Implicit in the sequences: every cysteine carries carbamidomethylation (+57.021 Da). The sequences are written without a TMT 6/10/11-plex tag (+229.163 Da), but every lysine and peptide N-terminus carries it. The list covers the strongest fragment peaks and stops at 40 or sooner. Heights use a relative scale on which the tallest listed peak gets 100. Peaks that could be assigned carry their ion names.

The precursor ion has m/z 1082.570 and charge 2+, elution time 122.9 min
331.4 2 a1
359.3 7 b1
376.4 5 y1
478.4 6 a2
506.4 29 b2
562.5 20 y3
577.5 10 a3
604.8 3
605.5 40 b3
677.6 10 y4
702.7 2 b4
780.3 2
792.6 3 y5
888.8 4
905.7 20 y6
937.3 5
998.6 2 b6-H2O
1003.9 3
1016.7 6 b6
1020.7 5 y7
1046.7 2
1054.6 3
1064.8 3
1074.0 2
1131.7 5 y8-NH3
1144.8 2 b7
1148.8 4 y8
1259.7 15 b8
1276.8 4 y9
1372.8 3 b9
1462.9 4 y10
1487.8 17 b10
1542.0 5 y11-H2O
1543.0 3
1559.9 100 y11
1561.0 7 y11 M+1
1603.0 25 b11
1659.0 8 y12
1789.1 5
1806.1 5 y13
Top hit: EFVPWQQDLDDSVK
P(correct): 99%
Modified residues: only the fixed ones; Calculated mass: 2163.1254 Da; Intensity explained: 91%; Backbone bonds with an ion: 12 of 13; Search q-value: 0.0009; From protein: 5'-AMP-activated protein kinase subunit beta-2 (Prkab2, Q6PAM0)

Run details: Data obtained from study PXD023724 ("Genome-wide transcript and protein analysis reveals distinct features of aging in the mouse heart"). Sample from Mus musculus. The proteins underwent trypsin digestion. Instrument: Orbitrap Fusion; fragmentation: CID. The fragment scans are low resolution (about ±0.5 m/z).